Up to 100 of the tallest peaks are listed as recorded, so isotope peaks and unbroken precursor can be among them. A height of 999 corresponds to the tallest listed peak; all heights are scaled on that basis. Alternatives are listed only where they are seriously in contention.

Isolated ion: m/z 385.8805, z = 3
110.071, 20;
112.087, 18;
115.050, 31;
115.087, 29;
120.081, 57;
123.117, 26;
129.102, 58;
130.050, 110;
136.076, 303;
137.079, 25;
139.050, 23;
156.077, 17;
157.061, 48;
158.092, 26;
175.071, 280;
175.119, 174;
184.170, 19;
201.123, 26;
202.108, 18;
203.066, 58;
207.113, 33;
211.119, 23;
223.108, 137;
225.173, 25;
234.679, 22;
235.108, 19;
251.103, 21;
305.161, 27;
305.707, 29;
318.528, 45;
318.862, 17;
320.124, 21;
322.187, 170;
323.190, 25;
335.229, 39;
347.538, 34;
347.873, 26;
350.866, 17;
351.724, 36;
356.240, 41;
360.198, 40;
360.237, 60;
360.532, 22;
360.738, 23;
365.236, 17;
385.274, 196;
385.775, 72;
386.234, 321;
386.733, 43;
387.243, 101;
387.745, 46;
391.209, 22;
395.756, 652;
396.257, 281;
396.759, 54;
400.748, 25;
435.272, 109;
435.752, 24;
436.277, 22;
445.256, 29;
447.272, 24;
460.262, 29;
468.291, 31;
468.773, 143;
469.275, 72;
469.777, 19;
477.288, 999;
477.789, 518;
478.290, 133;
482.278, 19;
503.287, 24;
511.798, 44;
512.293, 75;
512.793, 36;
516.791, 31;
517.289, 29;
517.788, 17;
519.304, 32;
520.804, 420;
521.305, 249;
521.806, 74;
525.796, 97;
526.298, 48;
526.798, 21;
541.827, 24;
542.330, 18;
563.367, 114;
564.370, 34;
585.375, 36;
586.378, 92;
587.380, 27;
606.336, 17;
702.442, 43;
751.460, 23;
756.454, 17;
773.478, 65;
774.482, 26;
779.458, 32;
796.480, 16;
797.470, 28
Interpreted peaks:
175.119 → y1 +R
322.187 → y2 +F
435.272 → y3 +I
563.367 → y4 +K
360.237 → y5²⁺ +R
395.756 → y6²⁺ +A
477.288 → y7²⁺ +Y
318.528 → y7³⁺
520.804 → y8²⁺ +S
347.538 → y8³⁺
203.066 → b2 +DS
158.092 → y1-NH3
305.161 → y2-NH3
702.442 → y5-NH3
351.724 → y5-NH3²⁺
773.478 → y6-NH3
468.773 → y7-NH3²⁺
511.798 → y8-H2O²⁺
512.293 → y8-NH3²⁺
175.071 → a2
207.113 → internal-YA-CO
223.108 → internal-SY-CO
235.108 → internal-YA
251.103 → internal-SY
356.240 → internal-ARK
391.209 → internal-YAR
519.304 → internal-YARK
112.087 → R-NH3 immonium
120.081 → F immonium
136.076 → Y immonium
137.079 → Y immonium+i
318.862 → y7³⁺+i
323.190 → y2+i
347.873 → y8³⁺+i
360.738 → y5²⁺+i
396.257 → y6²⁺+i
396.759 → y6²⁺+2i
436.277 → y3+i
469.275 → y7-NH3²⁺+i
469.777 → y7-NH3²⁺+2i
477.789 → y7²⁺+i
478.290 → y7²⁺+2i
512.793 → y8-NH3²⁺+i
521.305 → y8²⁺+i
521.806 → y8²⁺+2i
564.370 → y4+i
774.482 → y6-NH3+i
ID: DSYARKIFR (0.99)
Molecular formula: C52H82N16O14; Precursor error: +0.0 ppm; Explained intensity: 72%; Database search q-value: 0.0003; Protein match: 1-phosphatidylinositol 4,5-bisphosphate phosphodiesterase delta-1 (PLCD1, P51178); Taxon: Homo sapiens; Observed mass: 1154.620 Da; Stretches of unproven order: none

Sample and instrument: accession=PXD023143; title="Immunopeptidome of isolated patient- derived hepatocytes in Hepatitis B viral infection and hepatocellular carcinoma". Species: Homo sapiens. Conditions of this sample: extract: HLA-I bound peptides (immunoprecipitation). No protease digestion was performed before the peptides were measured. Mass spectrometer Orbitrap Fusion Lumos, fragmentation HCD.